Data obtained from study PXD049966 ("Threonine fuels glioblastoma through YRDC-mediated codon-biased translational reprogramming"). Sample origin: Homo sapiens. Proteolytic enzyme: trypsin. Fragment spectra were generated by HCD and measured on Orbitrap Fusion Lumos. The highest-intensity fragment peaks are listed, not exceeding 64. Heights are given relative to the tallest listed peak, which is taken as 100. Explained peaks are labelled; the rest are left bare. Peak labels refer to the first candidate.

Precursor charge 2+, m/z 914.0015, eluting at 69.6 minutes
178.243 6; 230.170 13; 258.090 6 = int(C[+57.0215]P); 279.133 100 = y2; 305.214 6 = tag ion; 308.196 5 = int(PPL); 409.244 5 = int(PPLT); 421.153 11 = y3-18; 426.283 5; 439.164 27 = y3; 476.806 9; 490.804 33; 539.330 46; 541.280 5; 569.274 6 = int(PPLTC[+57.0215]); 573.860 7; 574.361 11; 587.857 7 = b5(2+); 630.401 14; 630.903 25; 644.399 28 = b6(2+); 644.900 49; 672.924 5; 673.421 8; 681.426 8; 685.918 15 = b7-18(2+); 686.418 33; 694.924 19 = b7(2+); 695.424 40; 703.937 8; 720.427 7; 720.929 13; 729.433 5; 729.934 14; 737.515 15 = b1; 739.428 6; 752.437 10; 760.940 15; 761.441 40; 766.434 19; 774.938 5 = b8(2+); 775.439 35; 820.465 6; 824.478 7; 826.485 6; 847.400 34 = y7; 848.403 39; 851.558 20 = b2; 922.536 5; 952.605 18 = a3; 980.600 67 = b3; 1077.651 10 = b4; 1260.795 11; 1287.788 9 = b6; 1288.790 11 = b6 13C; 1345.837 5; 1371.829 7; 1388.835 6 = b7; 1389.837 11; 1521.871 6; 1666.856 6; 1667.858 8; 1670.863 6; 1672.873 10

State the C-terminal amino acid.
Tyrosine, symbol Y.

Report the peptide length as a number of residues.
It has 10 residues.

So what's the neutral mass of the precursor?
1825.988 Da. Working: subtract the proton mass 1.00728 from the m/z, then multiply by 2.

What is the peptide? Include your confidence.
[+304.2071]-K[+304.2071]NEPPLTC[+57.0215]PY
Certainty: 99%
Other contenders: none

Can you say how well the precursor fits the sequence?
The expected m/z is 914.0020, making the error -0.5 ppm.